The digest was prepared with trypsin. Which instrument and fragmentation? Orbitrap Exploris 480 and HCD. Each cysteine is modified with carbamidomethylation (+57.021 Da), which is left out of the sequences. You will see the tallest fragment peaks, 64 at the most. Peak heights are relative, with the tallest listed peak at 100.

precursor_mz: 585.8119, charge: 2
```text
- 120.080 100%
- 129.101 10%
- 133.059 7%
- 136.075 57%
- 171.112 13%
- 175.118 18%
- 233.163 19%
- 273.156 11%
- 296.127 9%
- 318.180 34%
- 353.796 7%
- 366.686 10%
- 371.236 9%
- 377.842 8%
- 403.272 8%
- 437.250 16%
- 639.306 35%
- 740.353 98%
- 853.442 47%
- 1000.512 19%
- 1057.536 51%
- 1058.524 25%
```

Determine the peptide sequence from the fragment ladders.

The precursor has m/z 585.8119 and charge 2+, which gives a neutral mass of 1169.609 Da.

Starting from water plus a proton (19.018), the y series reads from the C-terminus:
y1 175.118: +156.100 = R
y3 437.250: +262.132 = a gap that may be V + Y (this step gives no order)
y5 639.306: +202.056 = a gap that may be D + S (this step gives no order)
y6 740.353: +101.047 = T
y7 853.442: +113.089 = L/I
y8 1000.512: +147.070 = F
y9 1057.536: +57.024 = G
What is left from the last y ion to MH+: 113.08 = L/I

b series | from N-terminus | start H+ (1.007):
b2 171.112: +170.105 = a gap that may be A + V, or G + L/I (this step gives no order)
b3 318.180: +147.068 = F

What the steps support is LGFLT[gap 202.056][gap 262.132]R; they leave the rest open. I and L are not distinguished.

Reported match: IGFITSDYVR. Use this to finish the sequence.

202.056 = SD (calculated 202.059)
262.132 = YV (calculated 262.132)
Total: 1169.608 Da calculated, 1169.609 Da from the precursor.

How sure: 0.99
Peak annotations: 120.080 = imm. F, 136.075 = imm. Y, 171.112 = b2+, 175.118 = y1+, 318.180 = b3+, 437.250 = y3+, 639.306 = y5+, 740.353 = y6+, 853.442 = y7+, 1000.512 = y8+, 1057.536 = y9+